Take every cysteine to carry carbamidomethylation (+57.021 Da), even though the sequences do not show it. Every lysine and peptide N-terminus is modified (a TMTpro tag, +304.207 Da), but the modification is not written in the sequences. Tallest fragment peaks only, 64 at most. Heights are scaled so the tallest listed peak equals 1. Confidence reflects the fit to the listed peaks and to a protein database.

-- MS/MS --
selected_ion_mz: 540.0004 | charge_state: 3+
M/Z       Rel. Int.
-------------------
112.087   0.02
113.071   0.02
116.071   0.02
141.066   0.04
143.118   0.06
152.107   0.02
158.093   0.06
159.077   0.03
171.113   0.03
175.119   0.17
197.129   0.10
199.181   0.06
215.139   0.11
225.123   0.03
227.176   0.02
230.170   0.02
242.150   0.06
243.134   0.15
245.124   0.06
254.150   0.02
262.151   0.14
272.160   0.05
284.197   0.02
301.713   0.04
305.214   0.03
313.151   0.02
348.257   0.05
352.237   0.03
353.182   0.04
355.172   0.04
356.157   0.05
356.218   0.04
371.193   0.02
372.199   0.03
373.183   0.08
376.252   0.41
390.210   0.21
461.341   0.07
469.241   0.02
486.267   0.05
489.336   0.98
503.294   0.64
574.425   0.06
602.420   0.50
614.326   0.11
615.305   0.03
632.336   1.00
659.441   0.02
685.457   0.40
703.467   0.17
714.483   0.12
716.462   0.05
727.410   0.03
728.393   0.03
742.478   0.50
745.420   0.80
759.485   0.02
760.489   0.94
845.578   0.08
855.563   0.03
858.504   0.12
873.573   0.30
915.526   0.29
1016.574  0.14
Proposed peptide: ALLTGLLELQSR
Certainty: 99%
Modifications: only the fixed ones
Chemical formula: C66[13C]7H129N17[15N]2O21
Theoretical neutral mass: 1616.9786 Da
Precursor error: +0.5 ppm
Matched intensity: 95%
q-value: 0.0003
Protein match: 4-aminobutyrate aminotransferase, mitochondrial (ABAT, A0A9F2R4H2)
Location: 418-429
Organism: Python bivittatus
Measured neutral mass: 1616.979 Da
Residues the ladder does not order: none
Peak assignments: 112.087 immonium R-NH3, 141.066 int(TG-H2O), 143.118 int(GL-CO), 158.093 y1-NH3, 159.077 int(TG), 171.113 int(GL), 175.119 y1, 197.129 int(LT-H2O), 199.181 int(LL-CO), 215.139 int(LT), 225.123 int(LE-H2O), 227.176 int(LL), 242.150 int(LQ), 243.134 int(LE), 245.124 y2-NH3, 254.150 int(LTG-H2O), 262.151 y2, 272.160 int(LTG), 284.197 int(GLL), 305.214 whole tag, 348.257 a1, 353.182 int(ELQ-H2O), 356.218 int(LLE), 371.193 int(ELQ), 372.199 y3-H2O, 373.183 y3-NH3, 376.252 b1, 390.210 y3, 461.341 a2, 486.267 y4-NH3, 489.336 b2, 503.294 y4, 574.425 a3, 602.420 b3, 614.326 y5-H2O, 615.305 y5-NH3, 632.336 y5, 685.457 b4-H2O, 703.467 b4, 727.410 y6-H2O, 728.393 y6-NH3, 742.478 b5-H2O, 745.420 y6, 760.489 b5, 845.578 a6, 855.563 b6-H2O, 858.504 y7, 873.573 b6, 915.526 y8, 1016.574 y9

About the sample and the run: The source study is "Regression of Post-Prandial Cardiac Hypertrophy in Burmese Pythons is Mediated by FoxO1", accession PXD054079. Biological source: Python bivittatus. Protein digestion was performed with trypsin. These spectra were measured on Q Exactive HF-X. Note that fragments of known charge are reported as if singly charged.